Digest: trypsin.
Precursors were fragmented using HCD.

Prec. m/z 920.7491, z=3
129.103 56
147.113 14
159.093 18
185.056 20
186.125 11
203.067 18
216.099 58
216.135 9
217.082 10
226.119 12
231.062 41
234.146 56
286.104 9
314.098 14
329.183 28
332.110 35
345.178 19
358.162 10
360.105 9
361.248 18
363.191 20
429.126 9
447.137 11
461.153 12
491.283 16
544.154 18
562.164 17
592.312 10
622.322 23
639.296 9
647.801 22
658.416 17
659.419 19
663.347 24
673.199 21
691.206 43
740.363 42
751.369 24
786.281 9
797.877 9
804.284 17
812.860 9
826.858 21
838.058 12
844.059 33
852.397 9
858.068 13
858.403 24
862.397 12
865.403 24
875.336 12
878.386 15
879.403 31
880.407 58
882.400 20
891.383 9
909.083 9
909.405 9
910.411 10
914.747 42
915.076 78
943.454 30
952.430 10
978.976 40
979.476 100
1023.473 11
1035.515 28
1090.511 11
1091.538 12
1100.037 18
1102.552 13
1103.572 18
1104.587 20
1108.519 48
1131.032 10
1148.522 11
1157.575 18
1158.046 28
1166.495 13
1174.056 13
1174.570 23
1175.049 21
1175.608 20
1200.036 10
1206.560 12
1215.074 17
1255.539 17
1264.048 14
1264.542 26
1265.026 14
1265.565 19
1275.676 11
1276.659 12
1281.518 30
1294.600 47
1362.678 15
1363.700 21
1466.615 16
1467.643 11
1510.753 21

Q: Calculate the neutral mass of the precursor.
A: Result 2759.225 Da; calc: (m/z − 1.00728) × 3.

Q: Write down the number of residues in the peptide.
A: It contains 23 residues.

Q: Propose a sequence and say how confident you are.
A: DDTDDEIAKYDGKWEVEEMKESK
Confidence: 0.99

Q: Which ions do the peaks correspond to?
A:
129.103 → y1-H2O+
147.113 → y1+
159.093 → imm(W)
186.125 → internal GK
203.067 → a2+
216.135 → y2-H2O+
217.082 → internal DT
231.062 → b2+
234.146 → y2+
314.098 → b3-H2O+
332.110 → b3+
345.178 → y3-H2O+
358.162 → internal DEI
360.105 → internal DDE
363.191 → y3+
429.126 → b4-H2O+
447.137 → b4+
461.153 → internal TDDE
491.283 → y4+
544.154 → b5-H2O+
562.164 → b5+
622.322 → y5+
639.296 → y10-NH3++
647.801 → y10++
673.199 → b6-H2O+
691.206 → b6+
740.363 → y12++
751.369 → y6+
786.281 → b7-H2O+
797.877 → y13++
804.284 → b7+
826.858 → b14++
844.059 → y21+++
862.397 → y7-H2O+
875.336 → b8+
879.403 → y14++
880.407 → y7+
882.400 → y22+++
891.383 → b15++
914.747 → prec-H2O+++
915.076 → prec-NH3+++
943.454 → y15++
978.976 → y16++
979.476 → y8+
1035.515 → y17++
1090.511 → y9-H2O+
1091.538 → y18-NH3++
1100.037 → y18++
1108.519 → y9+
1166.495 → b10+
1206.560 → y20-NH3++
1215.074 → y20++
1255.539 → b21-NH3++
1264.048 → b21++
1264.542 → b21++ iso1
1281.518 → b11+
1294.600 → y10+
1466.615 → b13+